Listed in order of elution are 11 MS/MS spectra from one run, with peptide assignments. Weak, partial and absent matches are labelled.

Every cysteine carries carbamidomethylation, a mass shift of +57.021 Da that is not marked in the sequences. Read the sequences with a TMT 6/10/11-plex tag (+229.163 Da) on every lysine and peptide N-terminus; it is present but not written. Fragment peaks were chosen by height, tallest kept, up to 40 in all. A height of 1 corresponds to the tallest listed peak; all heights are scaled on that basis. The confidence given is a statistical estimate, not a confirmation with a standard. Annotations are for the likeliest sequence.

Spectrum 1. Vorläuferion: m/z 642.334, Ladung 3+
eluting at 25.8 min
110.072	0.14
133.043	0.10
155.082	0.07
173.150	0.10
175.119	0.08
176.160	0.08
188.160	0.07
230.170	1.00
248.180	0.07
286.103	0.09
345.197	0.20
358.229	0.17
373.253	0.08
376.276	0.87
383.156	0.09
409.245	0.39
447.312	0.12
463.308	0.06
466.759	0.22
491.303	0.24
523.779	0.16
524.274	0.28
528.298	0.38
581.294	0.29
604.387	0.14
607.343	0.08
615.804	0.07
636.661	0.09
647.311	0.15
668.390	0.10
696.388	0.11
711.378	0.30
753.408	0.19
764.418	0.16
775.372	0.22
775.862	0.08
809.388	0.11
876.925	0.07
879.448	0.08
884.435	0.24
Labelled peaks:
y1 +K: 376.276
y2 +D: 491.303
y3 +L: 604.387
y4 +C: 764.418
y5 +N(deam): 879.448
b1 +D: 345.197
b3^2 +KD: 409.245
b5^2 +ND: 523.779
b6^2 +N(deam): 581.294
b9^2 +CLD: 775.372
parent-NH3^3: 636.661
imm. C(cam): 133.043
intact tag: 230.170
Proposed peptide: DKDNDN(deam)CLDK
Confidence: 60%
Also possible: DKDN(deam)DNCLDK, probability 40%
The site of the modification is ambiguous.

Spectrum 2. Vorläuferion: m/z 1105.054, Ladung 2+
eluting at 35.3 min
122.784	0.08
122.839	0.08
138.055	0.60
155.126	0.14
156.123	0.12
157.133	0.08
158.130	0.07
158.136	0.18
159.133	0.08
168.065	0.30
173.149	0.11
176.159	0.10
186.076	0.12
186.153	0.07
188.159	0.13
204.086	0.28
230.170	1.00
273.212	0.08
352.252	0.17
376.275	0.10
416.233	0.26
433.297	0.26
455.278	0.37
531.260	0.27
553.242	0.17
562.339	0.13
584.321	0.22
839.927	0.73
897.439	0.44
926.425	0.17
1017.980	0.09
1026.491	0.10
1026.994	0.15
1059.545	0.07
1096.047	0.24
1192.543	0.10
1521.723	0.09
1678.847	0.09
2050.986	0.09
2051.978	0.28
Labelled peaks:
y1 +K: 376.275
y2 +G: 433.297
y3 +E(na): 584.321
y8: 1192.543
y10 +KE: 1678.847
y10^2: 839.927
y11^2 +D: 897.439
b2 +AD: 416.233
b3 +D: 531.260
a1: 273.212
parent-H2O^2: 1096.047
intact tag: 230.170
Proposed peptide: ADDKETCFAEEGK + a sodium ion in place of a proton (+21.982 Da) (site open)
Confidence: 90%

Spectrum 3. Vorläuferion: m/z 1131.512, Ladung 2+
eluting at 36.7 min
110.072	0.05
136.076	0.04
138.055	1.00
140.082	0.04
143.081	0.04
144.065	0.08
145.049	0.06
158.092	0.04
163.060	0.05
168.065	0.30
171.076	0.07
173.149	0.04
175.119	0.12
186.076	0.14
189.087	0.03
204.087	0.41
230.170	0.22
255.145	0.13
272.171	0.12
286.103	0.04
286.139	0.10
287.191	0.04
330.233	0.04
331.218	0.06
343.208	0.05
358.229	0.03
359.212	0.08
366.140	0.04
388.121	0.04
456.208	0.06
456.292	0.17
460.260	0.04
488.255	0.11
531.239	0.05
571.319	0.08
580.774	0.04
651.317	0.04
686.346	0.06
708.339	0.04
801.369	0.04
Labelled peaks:
y1 +R: 175.119
y2 +P: 272.171
b1 +E: 359.212
b2 +E: 488.255
b3 +Y: 651.317
b4 +G: 708.339
b8^2: 580.774
y1-NH3: 158.092
y2-NH3: 255.145
a1: 331.218
a2: 460.260
imm. H: 110.072
imm. Y: 136.076
intact tag: 230.170
Proposed peptide: EEYGHSEVVEYYCNPR picked at isotope +2
Confidence: 75%
Also possible: EEYGHSEVVEYYCN(deam)PR picked at isotope +1, probability 10%
The extra dalton could be deamidation or an isotope peak.

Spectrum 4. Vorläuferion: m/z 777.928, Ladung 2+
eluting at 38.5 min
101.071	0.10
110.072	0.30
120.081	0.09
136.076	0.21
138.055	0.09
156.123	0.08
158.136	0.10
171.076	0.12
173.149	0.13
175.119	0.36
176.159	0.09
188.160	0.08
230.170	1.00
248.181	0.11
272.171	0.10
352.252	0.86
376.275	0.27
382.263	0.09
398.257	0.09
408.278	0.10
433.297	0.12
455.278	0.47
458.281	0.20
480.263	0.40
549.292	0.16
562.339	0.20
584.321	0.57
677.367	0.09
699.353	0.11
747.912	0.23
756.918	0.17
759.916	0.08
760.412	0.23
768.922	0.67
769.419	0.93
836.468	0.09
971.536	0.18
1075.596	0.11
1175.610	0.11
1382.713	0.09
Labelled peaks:
y1 +K: 376.275
y2 +G: 433.297
y3 +E(na): 584.321
y4 +D: 699.353
y7^2 +ELR: 549.292
b2 +LD: 458.281
b6: 971.536
parent-H2O^2: 768.922
parent-NH3^2: 769.419
intact tag: 230.170
Proposed peptide: LDELRDEGK with a sodium ion in place of a proton (+21.982 Da); the site is not settled
Confidence: 90%

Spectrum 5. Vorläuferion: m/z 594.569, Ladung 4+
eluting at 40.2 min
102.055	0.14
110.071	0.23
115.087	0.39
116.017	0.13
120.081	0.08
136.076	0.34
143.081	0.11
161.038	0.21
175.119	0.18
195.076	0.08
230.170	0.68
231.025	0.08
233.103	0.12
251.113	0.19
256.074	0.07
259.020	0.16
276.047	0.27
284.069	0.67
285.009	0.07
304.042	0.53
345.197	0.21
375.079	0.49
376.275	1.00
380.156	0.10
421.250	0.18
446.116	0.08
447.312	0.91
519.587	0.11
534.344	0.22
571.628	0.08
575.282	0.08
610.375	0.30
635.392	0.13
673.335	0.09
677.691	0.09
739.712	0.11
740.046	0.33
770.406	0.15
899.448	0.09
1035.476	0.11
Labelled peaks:
y1 +K: 376.275
y2 +A: 447.312
y3 +S: 534.344
y4 +T: 635.392
y14^3: 677.691
b1 +D: 345.197
imm. E: 102.055
intact tag: 230.170
Proposed peptide: DSQEEEKTEALTSAK, carrying a sodium ion in place of a proton (+21.982 Da) at an undetermined site
Confidence: 40%

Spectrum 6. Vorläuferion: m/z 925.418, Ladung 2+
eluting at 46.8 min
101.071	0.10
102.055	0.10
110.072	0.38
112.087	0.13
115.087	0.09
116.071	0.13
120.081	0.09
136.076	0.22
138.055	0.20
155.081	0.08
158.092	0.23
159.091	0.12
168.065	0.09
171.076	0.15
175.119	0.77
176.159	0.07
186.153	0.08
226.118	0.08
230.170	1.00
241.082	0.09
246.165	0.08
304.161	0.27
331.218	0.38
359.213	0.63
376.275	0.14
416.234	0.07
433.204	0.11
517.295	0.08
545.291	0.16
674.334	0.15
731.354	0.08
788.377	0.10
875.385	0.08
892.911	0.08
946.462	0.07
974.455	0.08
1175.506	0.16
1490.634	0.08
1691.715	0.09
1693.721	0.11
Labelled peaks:
y1 +R: 175.119
y2 +E: 304.161
y3 +E: 433.204
y8: 875.385
y11 +GGW: 1175.506
y13 +WE: 1490.634
b1 +E: 359.213
b2 +W: 545.291
b3 +E: 674.334
b4 +G: 731.354
b5 +G: 788.377
b6 +W: 974.455
y1-NH3: 158.092
a1: 331.218
a2: 517.295
a6: 946.462
imm. Q: 101.071
imm. E: 102.055
imm. R-NH3: 112.087
imm. W: 159.091
intact tag: 230.170
Proposed peptide: EWEGGWGGAQEEER picked at isotope +1
Confidence: 99%
Calculated monoisotopic mass: 1847.8277 Da; Order not fixed by the main ion series: G7-E11

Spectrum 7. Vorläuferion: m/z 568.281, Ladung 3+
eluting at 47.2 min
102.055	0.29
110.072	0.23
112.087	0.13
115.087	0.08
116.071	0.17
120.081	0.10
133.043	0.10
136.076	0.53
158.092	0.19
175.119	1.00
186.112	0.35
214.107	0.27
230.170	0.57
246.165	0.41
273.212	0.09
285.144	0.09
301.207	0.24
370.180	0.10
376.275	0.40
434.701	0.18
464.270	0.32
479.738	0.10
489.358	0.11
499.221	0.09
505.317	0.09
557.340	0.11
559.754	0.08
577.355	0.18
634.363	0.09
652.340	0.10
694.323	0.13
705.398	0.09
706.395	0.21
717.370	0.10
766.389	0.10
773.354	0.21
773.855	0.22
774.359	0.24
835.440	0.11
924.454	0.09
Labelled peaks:
y1 +R: 175.119
y5: 557.340
y6 +C: 717.370
y7^2 +E(na): 434.701
y8^2 +E: 499.221
b1 +A: 301.207
b2 +Y: 464.270
b3 +L: 577.355
b4 +E: 706.395
b5 +E: 835.440
y1-NH3: 158.092
a1: 273.212
imm. E: 102.055
imm. R-NH3: 112.087
imm. C(cam): 133.043
imm. Y: 136.076
intact tag: 230.170
Proposed peptide: AYLEEECPATLR, carrying a sodium ion in place of a proton (+21.982 Da) at an undetermined site
Confidence: 90%

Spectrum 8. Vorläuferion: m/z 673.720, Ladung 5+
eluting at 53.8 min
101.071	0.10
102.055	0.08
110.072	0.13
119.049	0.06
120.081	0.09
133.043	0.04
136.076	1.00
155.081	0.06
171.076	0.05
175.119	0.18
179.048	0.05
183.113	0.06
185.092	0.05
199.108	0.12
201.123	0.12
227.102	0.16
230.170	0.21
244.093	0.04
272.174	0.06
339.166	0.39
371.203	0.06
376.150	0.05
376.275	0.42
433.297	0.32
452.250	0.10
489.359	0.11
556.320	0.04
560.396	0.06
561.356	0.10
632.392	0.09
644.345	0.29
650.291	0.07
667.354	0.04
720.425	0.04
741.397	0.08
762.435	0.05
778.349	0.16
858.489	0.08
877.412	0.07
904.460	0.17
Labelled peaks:
y1 +K: 376.275
y2 +G: 433.297
y3 +Q: 561.356
y4 +A: 632.392
y6 +PE: 858.489
b4: 644.345
b5 +P: 741.397
b6 +Y: 904.460
int. GP: 155.081
int. SP: 185.092
int. PE-CO: 199.108
int. PE: 227.102
int. DPY: 376.150
imm. Q: 101.071
imm. E: 102.055
imm. Y: 136.076
intact tag: 230.170
Proposed peptide: LGEDPYYTEN(deam)GGGQGYSSGPGTSPEAQGK picked at isotope +2
Confidence: 85%
Calculated monoisotopic mass: 3361.5628 Da; Order not fixed by the main ion series: L1-D4, Y7-S23, P24-E25

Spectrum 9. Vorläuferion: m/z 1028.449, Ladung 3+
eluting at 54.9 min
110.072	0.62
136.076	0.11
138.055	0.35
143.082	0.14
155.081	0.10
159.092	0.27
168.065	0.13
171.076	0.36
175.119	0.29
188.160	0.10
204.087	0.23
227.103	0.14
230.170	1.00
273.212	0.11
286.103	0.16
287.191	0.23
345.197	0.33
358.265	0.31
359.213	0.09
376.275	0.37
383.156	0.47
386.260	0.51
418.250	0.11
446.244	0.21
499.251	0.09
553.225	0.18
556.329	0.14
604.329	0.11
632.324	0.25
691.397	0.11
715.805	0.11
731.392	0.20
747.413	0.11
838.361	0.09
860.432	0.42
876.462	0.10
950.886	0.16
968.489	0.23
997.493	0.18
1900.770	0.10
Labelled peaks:
y1 +K: 376.275
y4 +ENQ: 747.413
y5 +E: 876.462
y9^2: 715.805
y13: 1900.770
y13^2: 950.886
b1 +D: 345.197
b2 +T: 446.244
b3 +W: 632.324
b4 +V: 731.392
b5 +E: 860.432
b6 +H: 997.493
b6^2: 499.251
y1-H2O: 358.265
a2: 418.250
a3: 604.329
int. PE: 227.103
imm. H: 110.072
imm. W: 159.092
intact tag: 230.170
Proposed peptide: DTWVEHWPEEDECQDEENQK with a sodium ion in place of a proton (+21.982 Da) (unlocalised)
Confidence: 90%

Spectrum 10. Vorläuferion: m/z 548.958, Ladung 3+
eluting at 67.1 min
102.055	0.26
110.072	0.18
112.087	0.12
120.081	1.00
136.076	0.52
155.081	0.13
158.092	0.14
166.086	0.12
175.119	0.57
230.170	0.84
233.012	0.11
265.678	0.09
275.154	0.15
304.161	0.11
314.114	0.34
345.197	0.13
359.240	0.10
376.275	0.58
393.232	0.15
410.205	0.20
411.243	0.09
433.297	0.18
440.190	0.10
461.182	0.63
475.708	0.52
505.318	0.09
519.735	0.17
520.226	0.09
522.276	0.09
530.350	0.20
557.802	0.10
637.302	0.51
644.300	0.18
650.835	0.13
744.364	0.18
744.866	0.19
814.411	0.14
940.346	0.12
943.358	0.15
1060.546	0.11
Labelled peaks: no assignments
Proposed peptide: unknown

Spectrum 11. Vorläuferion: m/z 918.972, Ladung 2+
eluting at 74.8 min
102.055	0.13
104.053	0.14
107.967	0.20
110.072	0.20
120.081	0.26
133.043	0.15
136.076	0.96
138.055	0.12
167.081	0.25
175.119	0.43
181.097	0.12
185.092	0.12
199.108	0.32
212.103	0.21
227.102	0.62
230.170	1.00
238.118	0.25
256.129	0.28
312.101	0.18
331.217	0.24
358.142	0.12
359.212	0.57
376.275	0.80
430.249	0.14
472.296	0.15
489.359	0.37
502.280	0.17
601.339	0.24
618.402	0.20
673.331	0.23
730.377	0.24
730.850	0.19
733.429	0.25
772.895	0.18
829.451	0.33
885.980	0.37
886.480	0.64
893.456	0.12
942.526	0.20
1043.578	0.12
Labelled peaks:
y1 +R: 175.119
b1 +E: 359.212
b2 +I: 472.296
b3 +E: 601.339
b4 +E: 730.377
b5 +V: 829.451
b6 +L: 942.526
b7 +T: 1043.578
y4-CH4SO: 502.280
y11-H2O^2: 673.331
a1: 331.217
parent-CH4SO^2: 885.980
imm. E: 102.055
imm. M: 104.053
intact tag: 230.170
parent-CH4SO^2 isotope: 886.480
Proposed peptide: EIEEVLTPEM(ox)LMR picked at isotope +2
Confidence: 45%
Also possible: EIEEVLTPEMLM(ox)R picked at isotope +2, probability 35%; EIEEVLTP(ox)EMLMR picked at isotope +2, probability 10%
The site of the modification is ambiguous.

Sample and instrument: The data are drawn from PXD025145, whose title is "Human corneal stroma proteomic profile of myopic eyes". The sample is from Homo sapiens. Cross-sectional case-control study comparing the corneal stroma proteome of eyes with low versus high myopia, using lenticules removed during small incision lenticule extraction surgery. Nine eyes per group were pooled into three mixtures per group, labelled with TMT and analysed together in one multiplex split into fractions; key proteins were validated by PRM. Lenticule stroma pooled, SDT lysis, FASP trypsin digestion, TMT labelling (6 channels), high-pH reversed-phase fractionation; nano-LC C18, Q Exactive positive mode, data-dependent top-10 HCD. The sample: run type: fraction series; material: corneal stroma tissue (surgical lenticule); clinical group: myopia; tmt channels: low myopia (3 pools) and high myopia (3 pools); fraction: fraction 2. The digest was prepared with trypsin. Spectra from Q Exactive, fragmentation method HCD.